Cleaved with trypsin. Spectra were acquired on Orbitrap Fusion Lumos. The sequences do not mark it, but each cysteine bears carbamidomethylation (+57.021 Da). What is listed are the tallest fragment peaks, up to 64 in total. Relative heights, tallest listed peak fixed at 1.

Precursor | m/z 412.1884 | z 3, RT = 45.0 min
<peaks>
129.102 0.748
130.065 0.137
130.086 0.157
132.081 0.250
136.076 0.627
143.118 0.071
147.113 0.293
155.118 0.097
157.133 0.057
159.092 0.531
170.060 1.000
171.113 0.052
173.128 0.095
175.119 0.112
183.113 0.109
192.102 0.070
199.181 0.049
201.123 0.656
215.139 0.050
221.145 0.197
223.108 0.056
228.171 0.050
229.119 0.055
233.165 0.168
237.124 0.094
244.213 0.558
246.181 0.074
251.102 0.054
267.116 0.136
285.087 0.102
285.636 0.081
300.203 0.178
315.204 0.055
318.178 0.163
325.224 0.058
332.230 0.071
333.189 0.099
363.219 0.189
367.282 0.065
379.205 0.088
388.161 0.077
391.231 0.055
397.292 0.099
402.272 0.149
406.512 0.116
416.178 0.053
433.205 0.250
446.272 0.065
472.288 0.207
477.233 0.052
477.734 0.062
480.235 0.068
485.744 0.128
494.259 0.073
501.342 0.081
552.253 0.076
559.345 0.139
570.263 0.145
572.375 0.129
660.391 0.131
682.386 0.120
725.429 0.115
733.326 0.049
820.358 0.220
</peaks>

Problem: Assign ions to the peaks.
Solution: 147.113 y1 +K, 318.178 y3 +GN, 433.205 y4 +N(+0.98), 570.263 y5 +H, 285.636 y5 2+, 733.326 y6 +Y, 820.358 y7 +S, 129.102 y1-H2O, 130.086 y1-NH3, 416.178 y4-NH3, 406.512 precursor-NH3 3+, 388.161 int SYH, 136.076 immonium Y, 159.092 immonium W

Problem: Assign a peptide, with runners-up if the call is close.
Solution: WDISYHN(+0.98)GNK
Match confidence: secure

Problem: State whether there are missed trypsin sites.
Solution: Missed sites: 0.

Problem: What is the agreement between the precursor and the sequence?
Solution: By calculation the m/z is 412.1878, which means an error of +1.6 ppm.